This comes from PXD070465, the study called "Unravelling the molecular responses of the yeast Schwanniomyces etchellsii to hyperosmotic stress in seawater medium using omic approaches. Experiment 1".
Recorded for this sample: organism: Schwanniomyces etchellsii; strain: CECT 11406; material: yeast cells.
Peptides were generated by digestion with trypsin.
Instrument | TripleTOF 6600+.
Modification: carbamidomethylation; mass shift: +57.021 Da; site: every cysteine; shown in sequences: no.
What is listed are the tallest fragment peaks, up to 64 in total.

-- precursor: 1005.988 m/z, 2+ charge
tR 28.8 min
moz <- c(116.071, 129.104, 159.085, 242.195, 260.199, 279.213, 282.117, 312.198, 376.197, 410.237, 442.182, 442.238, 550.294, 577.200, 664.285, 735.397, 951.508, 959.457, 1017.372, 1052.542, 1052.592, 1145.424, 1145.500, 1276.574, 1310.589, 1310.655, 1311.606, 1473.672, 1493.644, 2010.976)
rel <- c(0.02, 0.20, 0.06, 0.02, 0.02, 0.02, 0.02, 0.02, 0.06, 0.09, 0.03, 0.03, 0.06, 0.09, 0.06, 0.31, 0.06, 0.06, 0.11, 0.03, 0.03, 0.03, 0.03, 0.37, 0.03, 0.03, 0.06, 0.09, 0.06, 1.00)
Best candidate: (pyro)-QGLKPEVPGYEEYYDKL [90%]
Molecular formula: C94H135N19O30; Calculated mass: 2009.9622 Da; Share of listed intensity explained: 62%; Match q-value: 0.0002; Precursor neutral mass: 2009.961 Da; Residues the ladder does not order: Q1-K4, P5-V7, P8-Y10, E11-Y13, Y14-D15, K16-L17
Marked peaks:
ion	m/z
y2	260.199
y10	1276.574
b4	410.237
b7	735.397
b10	1052.542
b13	1473.672
precursor	2010.976